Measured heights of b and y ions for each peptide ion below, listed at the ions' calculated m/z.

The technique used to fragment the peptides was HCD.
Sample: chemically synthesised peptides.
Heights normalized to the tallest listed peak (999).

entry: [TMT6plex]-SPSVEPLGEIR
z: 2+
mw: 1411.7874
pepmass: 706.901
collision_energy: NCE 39
#m/z	height	label
175.12	529	y1
288.20	999	y2
294.18	20	y5++
317.20	999	b1
417.25	30	y3
474.27	70	y4
501.29	150	b3
548.80	20	y10++
587.35	20	y5
600.36	250	b4
684.40	739	y6
729.40	649	b5
813.45	90	y7
826.45	40	b6
912.51	60	y8
939.53	70	b7
996.56	60	b8
999.55	80	y9
1096.60	579	y10
1125.60	170	b9
1238.68	70	b10

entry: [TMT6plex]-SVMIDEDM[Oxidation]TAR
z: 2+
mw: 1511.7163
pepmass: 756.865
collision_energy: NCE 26
#m/z	height	label
175.12	300	y1
246.16	90	y2
317.20	300	b1
347.20	50	y3
416.27	330	b2
494.24	579	y4
547.31	300	b3
609.27	150	y5
660.40	290	b4
738.31	589	y6
775.42	999	b5
853.34	130	y7
904.46	230	b6
966.42	110	y8
1019.49	949	b7
1097.46	180	y9
1166.53	50	b8
1196.53	150	y10
1267.57	50	b9
1338.61	80	b10

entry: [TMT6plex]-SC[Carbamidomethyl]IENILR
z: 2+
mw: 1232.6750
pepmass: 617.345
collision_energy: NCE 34
#m/z	height	label
175.12	999	y1
288.20	60	y2
317.20	130	b1
401.29	40	y3
477.23	110	b2
515.33	260	y4
590.32	220	b3
644.37	90	y5
719.36	400	b4
757.46	40	y6
833.40	849	b5
917.49	160	y7
946.49	599	b6
1059.57	350	b7